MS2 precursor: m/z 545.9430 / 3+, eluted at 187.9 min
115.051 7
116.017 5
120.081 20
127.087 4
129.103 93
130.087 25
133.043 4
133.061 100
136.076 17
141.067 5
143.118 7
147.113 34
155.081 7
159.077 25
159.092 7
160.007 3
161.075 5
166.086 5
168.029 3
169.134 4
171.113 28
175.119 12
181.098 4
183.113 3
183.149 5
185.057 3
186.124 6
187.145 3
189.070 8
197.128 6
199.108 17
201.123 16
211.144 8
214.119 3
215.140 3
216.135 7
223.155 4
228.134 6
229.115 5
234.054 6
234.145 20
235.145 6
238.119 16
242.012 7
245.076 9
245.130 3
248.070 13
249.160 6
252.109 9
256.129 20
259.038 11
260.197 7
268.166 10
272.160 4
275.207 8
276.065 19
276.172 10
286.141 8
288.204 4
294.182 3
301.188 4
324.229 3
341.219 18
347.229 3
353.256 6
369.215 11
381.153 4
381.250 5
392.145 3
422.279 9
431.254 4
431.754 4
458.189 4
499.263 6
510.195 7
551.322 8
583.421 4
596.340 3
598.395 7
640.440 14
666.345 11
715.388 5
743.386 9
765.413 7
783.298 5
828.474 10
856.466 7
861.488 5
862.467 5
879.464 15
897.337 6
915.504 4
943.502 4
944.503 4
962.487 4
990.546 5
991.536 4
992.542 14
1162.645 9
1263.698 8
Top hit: DC(cam)PTGILNVDEFKK
Probability correct: 99%
Lower-ranked matches: none
Molecular formula: C71H114N18O24S
Mass error: +6.0 ppm
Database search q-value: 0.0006
Protein's organism: Felis catus
Observed mass: 1634.807 Da
Peaks accounted for:
  120.081 imm(F)
  129.103 y1-18
  130.087 y1-17
  133.043 imm(C(cam))
  147.113 y1
  238.119 PTG-18 internal
  248.070 a2
  256.129 PTG internal
  272.160 TGI internal
  275.207 y2
  276.065 b2
  341.219 ILN internal
  369.215 PTGI internal
  392.145 DEF internal
  422.279 y3
  458.189 NVDE internal
  551.322 y4
  596.340 PTGILN internal
  666.345 y5
  765.413 y6
  879.464 y7
  992.542 y8
  1162.645 y10
  1263.698 y11
Probably mixed in: HNEETGDNVGPLIIK (3+, m/z 545.95): b2 252.109, y2 260.197, b3 381.153, b4 510.195, y5 583.421, y6 640.440, b8 897.337

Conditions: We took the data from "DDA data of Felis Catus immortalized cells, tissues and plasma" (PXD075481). Derived from Felis catus. Conditions of this sample: material: brain tissue; health: healthy. Digestion enzyme: trypsin. Fragmentation: HCD; instrument: Q Exactive HF.